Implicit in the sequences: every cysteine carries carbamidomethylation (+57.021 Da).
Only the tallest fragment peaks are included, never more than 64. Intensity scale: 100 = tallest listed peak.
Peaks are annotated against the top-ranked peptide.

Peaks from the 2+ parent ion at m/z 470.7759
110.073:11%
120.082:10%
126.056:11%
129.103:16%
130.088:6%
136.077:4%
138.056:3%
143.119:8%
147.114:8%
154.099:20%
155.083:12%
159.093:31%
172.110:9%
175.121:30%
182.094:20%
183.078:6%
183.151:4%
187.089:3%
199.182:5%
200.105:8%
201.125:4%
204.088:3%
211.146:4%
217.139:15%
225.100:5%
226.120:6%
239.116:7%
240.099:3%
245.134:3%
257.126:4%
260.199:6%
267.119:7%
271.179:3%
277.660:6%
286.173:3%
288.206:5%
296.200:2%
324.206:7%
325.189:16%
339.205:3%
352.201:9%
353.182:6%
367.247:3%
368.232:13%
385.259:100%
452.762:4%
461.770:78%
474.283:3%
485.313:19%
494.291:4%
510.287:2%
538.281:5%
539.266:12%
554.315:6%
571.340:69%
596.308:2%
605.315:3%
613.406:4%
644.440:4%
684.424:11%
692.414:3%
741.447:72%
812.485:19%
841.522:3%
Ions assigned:
159.093  Imm-W
172.110  a2
175.121  y1
182.094  b2-H2O
183.078  b2-NH3
183.151  internal-PL-CO
200.105  b2
211.146  internal-PL
239.116  b3-H2O
240.099  b3-NH3
257.126  b3
271.179  y2-NH3
277.660  y4-NH3^2
286.173  y4^2
288.206  y2
352.201  b4-H2O
353.182  b4-NH3
367.247  y3-H2O
368.232  y3-NH3
385.259  y3
461.770  p-H2O^2
538.281  b5-H2O
539.266  b5-NH3
554.315  y4-NH3
571.340  y4
684.424  y5
741.447  y6
812.485  y7
Leading candidate: QAGLWPLR, probability 99%
Mods: none
Elemental formula: C44H69N13O10
Precursor error: +8.7 ppm
Share of listed intensity explained: 69%
Bond coverage: 7 of 7
Neutral mass: 939.537 Da
Residues the ladder does not order: none

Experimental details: This one is from Homo sapiens. Precursor fragmentation: HCD.